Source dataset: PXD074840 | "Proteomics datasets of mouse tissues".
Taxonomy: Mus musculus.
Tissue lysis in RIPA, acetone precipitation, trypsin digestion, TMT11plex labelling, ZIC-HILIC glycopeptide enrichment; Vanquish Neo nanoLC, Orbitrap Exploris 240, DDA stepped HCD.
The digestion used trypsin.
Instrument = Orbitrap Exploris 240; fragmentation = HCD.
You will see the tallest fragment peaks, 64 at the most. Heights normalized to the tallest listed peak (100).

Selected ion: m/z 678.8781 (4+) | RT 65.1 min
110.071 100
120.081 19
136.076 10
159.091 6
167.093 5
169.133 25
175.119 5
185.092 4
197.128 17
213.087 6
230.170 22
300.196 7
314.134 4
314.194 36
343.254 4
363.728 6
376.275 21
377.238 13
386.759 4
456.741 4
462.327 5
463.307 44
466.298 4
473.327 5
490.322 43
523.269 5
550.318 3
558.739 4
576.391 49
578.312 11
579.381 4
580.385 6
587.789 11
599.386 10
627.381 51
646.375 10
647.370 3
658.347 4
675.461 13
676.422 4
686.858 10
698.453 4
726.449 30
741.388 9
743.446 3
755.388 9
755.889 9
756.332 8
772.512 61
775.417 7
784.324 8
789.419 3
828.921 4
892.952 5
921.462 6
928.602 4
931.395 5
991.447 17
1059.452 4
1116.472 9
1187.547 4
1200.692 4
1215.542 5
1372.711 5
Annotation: 110.071 -> immonium H; 120.081 -> immonium F; 169.133 -> internal VP-CO; 185.092 -> internal PD-CO; 197.128 -> internal VP; 213.087 -> internal PD; 230.170 -> cleaved tag; 314.134 -> internal PDT; 314.194 -> b3²⁺; 363.728 -> b4²⁺; 376.275 -> y1; 377.238 -> b1; 386.759 -> y5²⁺; 462.327 -> a2; 463.307 -> y2; 490.322 -> b2; 576.391 -> y3; 599.386 -> a3; 627.381 -> b3; 658.347 -> b9²⁺; 675.461 -> y4; 686.858 -> b10²⁺; 698.453 -> a4; 726.449 -> b4; 755.388 -> b11²⁺; 755.889 -> b11²⁺ 13C; 772.512 -> y5; 828.921 -> b12²⁺; 892.952 -> b13²⁺; 921.462 -> b14²⁺; 928.602 -> y7; 1372.711 -> b10
Likeliest peptide: [TMT6plex]-FLHVPDTFEGHFQGVPVISK[TMT6plex] (99%)
Molecular formula: C123[13C]8H196N28[15N]2O32
Calculated monoisotopic mass: 2711.4841 Da
Mass error: -0.3 ppm
Backbone bonds with an ion: 15 of 19
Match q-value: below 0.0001
From protein: Inter-alpha-trypsin inhibitor heavy chain H2 (Itih2, Q61703)
Location: 223-242
Order taken from the database: P5-E9